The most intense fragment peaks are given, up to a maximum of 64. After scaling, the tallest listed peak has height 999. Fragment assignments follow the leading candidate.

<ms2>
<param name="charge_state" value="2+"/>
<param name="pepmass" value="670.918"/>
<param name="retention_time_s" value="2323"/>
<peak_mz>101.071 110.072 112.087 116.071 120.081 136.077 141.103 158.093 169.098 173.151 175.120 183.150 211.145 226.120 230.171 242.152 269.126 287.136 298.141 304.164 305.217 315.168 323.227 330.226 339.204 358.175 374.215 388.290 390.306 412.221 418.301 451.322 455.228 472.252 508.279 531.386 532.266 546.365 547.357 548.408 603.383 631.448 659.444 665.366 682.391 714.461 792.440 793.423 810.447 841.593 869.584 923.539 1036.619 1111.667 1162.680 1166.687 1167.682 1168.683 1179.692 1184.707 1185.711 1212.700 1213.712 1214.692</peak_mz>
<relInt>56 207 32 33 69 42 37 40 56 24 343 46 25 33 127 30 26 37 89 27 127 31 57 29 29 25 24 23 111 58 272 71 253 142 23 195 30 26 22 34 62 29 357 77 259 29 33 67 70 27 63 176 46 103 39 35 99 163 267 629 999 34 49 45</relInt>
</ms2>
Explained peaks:
y1 +R 175.120
y2 +E 304.164
y4 +PA 472.252
y6 +PL 682.391
y7 +Q 810.447
y8 +L 923.539
b1 +[TMTpro]-L 418.301
b2 +L 531.386
b3 +Q 659.444
b5 +PL 869.584
y1-NH3 158.093
y2-NH3 287.136
y3-NH3 358.175
y4-NH3 455.228
y6-NH3 665.366
y7-H2O 792.440
y7-NH3 793.423
a1 390.306
a3 631.448
a5 841.593
internal PAE 298.141
internal LQP 339.204
internal PLPAE 508.279
immonium Q 101.071
immonium R-NH3 112.087
tag ion 305.217
Peptide matches: {"[TMTpro]-LLQPLPAER": 0.99}
Elemental formula: C55[13C]7H106N14[15N]2O16
Intensity explained: 44%
Cleavages seen: 6 of 8
From protein: Sorting nexin-15 (Snx15, Q91WE1)
Neutral mass: 1339.821 Da

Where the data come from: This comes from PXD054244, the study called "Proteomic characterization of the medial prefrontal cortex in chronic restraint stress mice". The sample material stems from Mus musculus. Conditions of this sample: material: medial prefrontal cortex. Protein digestion was performed with trypsin. Instrument = Orbitrap Fusion Lumos.